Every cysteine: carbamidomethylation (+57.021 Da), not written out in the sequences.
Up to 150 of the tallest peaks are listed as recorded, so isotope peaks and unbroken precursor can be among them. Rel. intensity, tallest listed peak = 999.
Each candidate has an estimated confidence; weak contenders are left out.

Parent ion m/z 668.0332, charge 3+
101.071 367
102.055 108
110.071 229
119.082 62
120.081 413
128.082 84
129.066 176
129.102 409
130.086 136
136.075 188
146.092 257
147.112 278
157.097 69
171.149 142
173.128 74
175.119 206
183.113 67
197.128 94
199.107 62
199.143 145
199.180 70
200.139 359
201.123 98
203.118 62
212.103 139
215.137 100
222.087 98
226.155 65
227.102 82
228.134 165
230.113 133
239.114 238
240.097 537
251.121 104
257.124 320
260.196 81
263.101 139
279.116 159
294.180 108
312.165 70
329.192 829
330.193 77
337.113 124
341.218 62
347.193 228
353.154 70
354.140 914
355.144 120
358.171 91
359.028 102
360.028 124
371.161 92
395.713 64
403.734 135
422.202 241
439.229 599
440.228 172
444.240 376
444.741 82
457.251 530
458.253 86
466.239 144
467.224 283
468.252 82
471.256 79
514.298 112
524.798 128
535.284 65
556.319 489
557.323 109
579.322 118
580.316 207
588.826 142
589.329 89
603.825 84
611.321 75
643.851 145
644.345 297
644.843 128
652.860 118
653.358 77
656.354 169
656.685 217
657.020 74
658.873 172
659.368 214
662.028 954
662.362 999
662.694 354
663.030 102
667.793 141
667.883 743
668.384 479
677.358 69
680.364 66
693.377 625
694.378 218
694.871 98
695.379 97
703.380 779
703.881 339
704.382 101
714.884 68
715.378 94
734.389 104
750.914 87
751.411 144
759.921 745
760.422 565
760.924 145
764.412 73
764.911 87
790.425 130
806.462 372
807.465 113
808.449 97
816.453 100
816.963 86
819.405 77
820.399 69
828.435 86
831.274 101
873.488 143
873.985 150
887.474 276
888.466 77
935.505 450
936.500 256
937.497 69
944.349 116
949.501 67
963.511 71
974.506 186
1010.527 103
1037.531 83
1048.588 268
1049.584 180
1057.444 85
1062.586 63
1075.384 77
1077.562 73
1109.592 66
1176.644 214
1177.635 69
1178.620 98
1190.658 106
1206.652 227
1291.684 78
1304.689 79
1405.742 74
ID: QQNILTQQLELHVQPGR [very strong, 99%]
PTMs: none | Chemical formula: C86H144N28O27 | Mass error: +1.1 ppm | Explained intensity: 60% | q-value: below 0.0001
Fragment matches: 175.119 y1, 329.192 y3, 457.251 y4, 556.319 y5, 693.377 y6, 347.193 y6 2+, 806.462 y7, 403.734 y7 2+, 935.505 y8, 468.252 y8 2+, 1048.588 y9, 524.798 y9 2+, 1176.644 y10, 588.826 y10 2+, 652.860 y11 2+, 1405.742 y12, 703.380 y12 2+, 759.921 y13 2+, 873.488 y15 2+, 257.124 b2, 312.165 y3-NH3, 643.851 y11-H2O 2+, 644.345 y11-NH3 2+, 694.871 y12-NH3 2+, 750.914 y13-H2O 2+, 751.411 y13-NH3 2+, 239.114 b2-H2O, 240.097 b2-NH3, 353.154 b3-H2O, 354.140 b3-NH3, 466.239 b4-H2O, 467.224 b4-NH3, 579.322 b5-H2O, 680.364 b6-H2O, 1178.620 b10-H2O, 714.884 b12-H2O 2+, 715.378 b12-NH3 2+, 764.412 b13-H2O 2+, 764.911 b13-NH3 2+, 101.071 a1, 662.028 precursor-H2O 3+, 197.128 internal LT-H2O, 200.139 internal NI-CO, 212.103 internal TQ-H2O, 215.137 internal LT, 228.134 internal NI, 230.113 internal TQ, 341.218 internal NIL, 358.171 internal TQQ, 471.256 internal LTQQ, 102.055 imm(E), 110.071 imm(H), 330.193 y3 13C, 355.144 b3-NH3 13C, 458.253 y4 13C, 557.323 y5 13C, 589.329 y10 2+ 13C, 644.843 y11-NH3 2+ 13C, 653.358 y11 2+ 13C, 662.362 precursor-H2O 3+ 13C, 662.694 precursor-H2O 3+ 13C2, 663.030 precursor-H2O 3+ 13C3, 694.378 y6 13C, 695.379 y12-NH3 2+ 13C, 703.881 y12 2+ 13C, 704.382 y12 2+ 13C2, 760.422 y13 2+ 13C, 760.924 y13 2+ 13C2, 807.465 y7 13C, 873.985 y15 2+ 13C, 1049.584 y9 13C

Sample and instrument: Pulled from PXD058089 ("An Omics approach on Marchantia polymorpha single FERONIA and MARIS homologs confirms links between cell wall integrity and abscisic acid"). Species of origin: Marchantia polymorpha. Experimental condition: run type: fraction series; material: thallus with rhizoids; pooled conditions: Tak-1, Tak-2, Mpfer-1, Mpmri-1; extract: strong cation exchange fractionation; fraction: SCX fraction 8. Digest: trypsin. Fragmentation by HCD; spectra measured on Q Exactive Plus.